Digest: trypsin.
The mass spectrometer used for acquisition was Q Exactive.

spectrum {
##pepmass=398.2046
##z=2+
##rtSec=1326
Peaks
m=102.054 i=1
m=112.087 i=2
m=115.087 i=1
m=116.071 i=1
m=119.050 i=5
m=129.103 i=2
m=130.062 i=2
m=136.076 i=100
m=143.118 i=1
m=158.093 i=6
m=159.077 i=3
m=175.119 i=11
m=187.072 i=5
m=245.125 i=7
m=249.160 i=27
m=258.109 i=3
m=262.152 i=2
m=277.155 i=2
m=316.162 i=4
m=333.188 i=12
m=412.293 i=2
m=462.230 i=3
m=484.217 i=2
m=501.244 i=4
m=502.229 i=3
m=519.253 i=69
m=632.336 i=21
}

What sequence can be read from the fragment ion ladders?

The neutral mass of the precursor (m/z 398.2046, 2+) is 794.395 Da.

y ladder (C-terminus first), start = water + proton (19.018):
y1 175.119: +156.101 = R
y2 262.152: +87.033 = S
y3 333.188: +71.036 = A
y4 462.230: +129.042 = E
y5 519.253: +57.023 = G
y6 632.336: +113.083 = L/I
Delta (MH+ - last y): 163.07 = Y

matched_peptide = YLGEASR; calculated_mass = 794.392 Da. The mass differences alone cannot distinguish L from I.

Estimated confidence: 0.99
Ion assignments: Imm-E = 102.054, Imm-R-NH3 = 112.087, Imm-Y = 136.076, y1-NH3 = 158.093, internal AS = 159.077, y1 = 175.119, internal GE = 187.072, y2-NH3 = 245.125, a2 = 249.160, internal GEA = 258.109, y2 = 262.152, b2 = 277.155, b3-H2O = 316.162, y3 = 333.188, y4 = 462.230, y5-H2O = 501.244, y5-NH3 = 502.229, y5 = 519.253, y6 = 632.336